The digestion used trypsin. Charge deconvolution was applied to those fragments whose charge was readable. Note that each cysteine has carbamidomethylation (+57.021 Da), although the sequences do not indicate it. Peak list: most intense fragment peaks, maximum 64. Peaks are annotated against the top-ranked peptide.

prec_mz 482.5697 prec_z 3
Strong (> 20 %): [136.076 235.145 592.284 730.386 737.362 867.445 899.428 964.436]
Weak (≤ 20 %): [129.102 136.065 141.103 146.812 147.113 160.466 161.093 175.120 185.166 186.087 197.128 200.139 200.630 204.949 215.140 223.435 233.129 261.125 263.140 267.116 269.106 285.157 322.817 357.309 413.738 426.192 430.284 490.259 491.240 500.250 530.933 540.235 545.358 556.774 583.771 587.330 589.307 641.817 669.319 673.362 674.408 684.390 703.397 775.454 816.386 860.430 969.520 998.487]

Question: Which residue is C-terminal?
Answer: Arginine, written R.

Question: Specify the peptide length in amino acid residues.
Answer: Residues: 13.

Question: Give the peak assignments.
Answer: y(1) +R 175.120, y(4) +VVG 430.284, y(6) +NE 673.362, y(7) +G 730.386, y(8) +H 867.445, y(9) +M 998.487, y(10)(2+) +N 556.774, y(11)(2+) +A 592.284, y(12)(2+) +V 641.817, b(2) +YV 263.140, y(9)-NH3(2+) 491.240, y(11)-NH3(2+) 583.771, a(2) 235.145, int. AN 186.087, int. MH 269.106, int. VAN 285.157, immonium Y 136.076

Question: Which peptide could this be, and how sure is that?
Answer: YVANMHGNEVVGR (0.99)

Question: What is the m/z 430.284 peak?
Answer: Identity of m/z 430.284: y(4) - the last 4 residues (VVGR), charge 1+.